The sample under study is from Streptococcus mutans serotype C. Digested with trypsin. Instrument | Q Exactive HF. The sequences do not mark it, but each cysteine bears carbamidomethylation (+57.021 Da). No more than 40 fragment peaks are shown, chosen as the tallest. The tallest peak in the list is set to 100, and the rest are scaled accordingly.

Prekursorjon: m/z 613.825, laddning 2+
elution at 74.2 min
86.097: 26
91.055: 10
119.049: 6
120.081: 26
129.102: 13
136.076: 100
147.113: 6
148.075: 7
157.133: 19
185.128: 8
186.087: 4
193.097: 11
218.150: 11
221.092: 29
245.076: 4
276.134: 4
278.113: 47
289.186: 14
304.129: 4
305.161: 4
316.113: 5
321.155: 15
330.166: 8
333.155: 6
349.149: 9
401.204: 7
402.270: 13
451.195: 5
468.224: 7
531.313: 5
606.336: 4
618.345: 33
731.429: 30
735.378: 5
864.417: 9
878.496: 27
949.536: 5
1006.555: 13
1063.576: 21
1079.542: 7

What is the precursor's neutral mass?
Result 1225.635 Da; calc: (m/z − 1.00728) × 2.

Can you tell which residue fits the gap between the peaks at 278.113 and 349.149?
A difference of 71.036 is observed; it matches alanine (A), residue mass 71.037.

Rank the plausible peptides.
YGGAFLSELAAK [confident]

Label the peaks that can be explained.
  147.11 y1+
  218.15 y2+
  289.19 y3+
  402.27 y4+
  531.31 y5+
  618.35 y6+
  731.43 y7+
  878.50 y8+
  949.54 y9+
  1006.56 y10+
  1063.58 y11+
  221.09 b2+
  278.11 b3+
  349.15 b4+
  129.10 y1-H2O+
  193.10 a2+
  321.16 a4+
  186.09 internal GGA
  276.13 internal GAF
  330.17 internal LSE
  333.16 internal GGAF
  401.20 internal SELA
  86.10 imm. L/I
  120.08 imm. F
  136.08 imm. Y
Likely co-fragmented peptide: AIIDEAFSKEEFAAAAR [z=3] - b2+ 185.13, y6+ 606.34, y7+ 735.38, y8+ 864.42, y10+ 1079.54